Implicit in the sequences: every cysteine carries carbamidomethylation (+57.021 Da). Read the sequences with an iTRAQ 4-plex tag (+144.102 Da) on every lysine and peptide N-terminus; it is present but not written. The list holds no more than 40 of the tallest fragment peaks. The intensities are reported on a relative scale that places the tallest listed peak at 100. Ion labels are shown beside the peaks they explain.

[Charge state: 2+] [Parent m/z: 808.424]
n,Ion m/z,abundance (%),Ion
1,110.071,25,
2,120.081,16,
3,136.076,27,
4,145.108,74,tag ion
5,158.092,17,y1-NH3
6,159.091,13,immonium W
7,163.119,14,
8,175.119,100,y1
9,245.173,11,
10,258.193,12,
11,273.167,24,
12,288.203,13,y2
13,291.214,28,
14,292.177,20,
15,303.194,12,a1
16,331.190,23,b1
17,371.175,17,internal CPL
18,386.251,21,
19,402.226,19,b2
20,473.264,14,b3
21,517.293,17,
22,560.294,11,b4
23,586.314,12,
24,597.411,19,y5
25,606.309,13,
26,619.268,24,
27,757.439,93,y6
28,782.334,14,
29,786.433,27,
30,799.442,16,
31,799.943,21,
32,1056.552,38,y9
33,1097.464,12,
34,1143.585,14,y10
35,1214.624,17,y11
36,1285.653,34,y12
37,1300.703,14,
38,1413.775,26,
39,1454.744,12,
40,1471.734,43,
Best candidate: WAASPSDCPLVLR
Confidence: confident
Calculated mass: 1614.8310 Da
Explained intensity: 54%
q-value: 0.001
Source protein: Uncharacterized protein C3orf20 homolog (Q8CDN1)
Species: Mus musculus
Observed mass: 1614.833 Da
Order taken from the database: P5-D7, P9-V11

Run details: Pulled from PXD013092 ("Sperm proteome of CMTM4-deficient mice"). organism=Mus musculus. Sample details: material: sperm; itraq mix: Cmtm4 knockout and wild type. Proteins were digested with trypsin. Instrument: Q Exactive.